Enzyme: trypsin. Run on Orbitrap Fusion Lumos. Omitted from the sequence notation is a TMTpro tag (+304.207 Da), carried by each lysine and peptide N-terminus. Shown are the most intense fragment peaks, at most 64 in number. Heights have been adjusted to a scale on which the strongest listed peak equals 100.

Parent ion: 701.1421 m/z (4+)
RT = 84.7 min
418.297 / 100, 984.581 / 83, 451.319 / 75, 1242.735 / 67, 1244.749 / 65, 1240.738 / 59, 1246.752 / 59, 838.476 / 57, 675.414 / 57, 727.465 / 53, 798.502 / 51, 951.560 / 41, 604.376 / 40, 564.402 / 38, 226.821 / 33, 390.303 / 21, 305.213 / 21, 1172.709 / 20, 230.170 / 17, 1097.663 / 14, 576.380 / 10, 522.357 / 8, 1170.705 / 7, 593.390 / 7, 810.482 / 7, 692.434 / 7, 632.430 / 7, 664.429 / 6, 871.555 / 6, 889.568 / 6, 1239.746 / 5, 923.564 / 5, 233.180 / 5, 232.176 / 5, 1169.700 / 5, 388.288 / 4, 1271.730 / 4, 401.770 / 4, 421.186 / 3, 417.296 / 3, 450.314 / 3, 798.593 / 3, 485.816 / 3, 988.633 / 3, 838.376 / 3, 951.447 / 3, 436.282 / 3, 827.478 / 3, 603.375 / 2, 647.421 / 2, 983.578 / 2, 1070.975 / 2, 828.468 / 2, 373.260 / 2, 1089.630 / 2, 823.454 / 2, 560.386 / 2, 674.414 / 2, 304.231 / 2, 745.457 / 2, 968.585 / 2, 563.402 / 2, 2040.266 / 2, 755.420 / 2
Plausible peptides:
* IITIGSVVGTMGNGGQANYAAAK (highly likely)
PTMs: only the fixed ones
Calculated mass: 2800.5402 Da
Error: -0.3 ppm
Bonds covered: 8 of 22
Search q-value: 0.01
Precursor neutral mass: 2800.539 Da
Residues whose order the peaks leave open: I2-T3, I4-S6, V8-Y19
Annotated peaks:
cleaved tag: 305.213
a1: 390.303
b1: 418.297
y1: 451.319
y2: 522.357
y3: 593.390
b3: 632.430
y4: 664.429
b6-H2O: 871.555
b6: 889.568
b7: 988.633